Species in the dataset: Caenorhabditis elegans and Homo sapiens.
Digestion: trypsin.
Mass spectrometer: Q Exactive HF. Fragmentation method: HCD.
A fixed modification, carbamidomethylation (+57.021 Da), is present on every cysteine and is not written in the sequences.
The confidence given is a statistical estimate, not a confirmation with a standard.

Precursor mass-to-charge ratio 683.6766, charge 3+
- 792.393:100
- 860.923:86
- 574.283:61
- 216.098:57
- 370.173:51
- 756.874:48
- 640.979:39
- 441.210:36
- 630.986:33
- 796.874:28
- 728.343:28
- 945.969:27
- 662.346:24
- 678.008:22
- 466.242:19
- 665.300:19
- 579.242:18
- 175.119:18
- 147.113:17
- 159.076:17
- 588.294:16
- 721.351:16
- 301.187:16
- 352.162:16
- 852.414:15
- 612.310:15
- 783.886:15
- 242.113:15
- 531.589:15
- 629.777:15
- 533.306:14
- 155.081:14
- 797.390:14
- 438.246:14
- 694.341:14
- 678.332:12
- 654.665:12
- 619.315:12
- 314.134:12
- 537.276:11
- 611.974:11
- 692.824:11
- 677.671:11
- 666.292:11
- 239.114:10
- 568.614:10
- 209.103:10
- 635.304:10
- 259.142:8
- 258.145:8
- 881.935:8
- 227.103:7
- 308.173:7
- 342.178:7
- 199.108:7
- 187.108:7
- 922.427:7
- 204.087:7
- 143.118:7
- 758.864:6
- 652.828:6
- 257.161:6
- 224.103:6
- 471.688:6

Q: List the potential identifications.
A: SAGLHAAHERELDETREK
P(correct): 99%

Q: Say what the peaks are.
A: 147.113: y1+; 533.306: y4+; 662.346: y5+; 652.828: y10++; 721.351: y11++; 756.874: y12++; 792.393: y13++; 860.923: y14++; 945.969: y16++; 630.986: y16+++; 654.665: y17+++; 159.076: b2+; 216.098: b3+; 466.242: b5+; 537.276: b6+; 694.341: b13++; 758.864: b14++; 258.145: y2-H2O+; 783.886: y13-NH3++; 852.414: y14-NH3++; 438.246: a5+; 677.671: p-H2O+++; 678.008: p-NH3+++; 209.103: int. HA; 308.173: int. GLH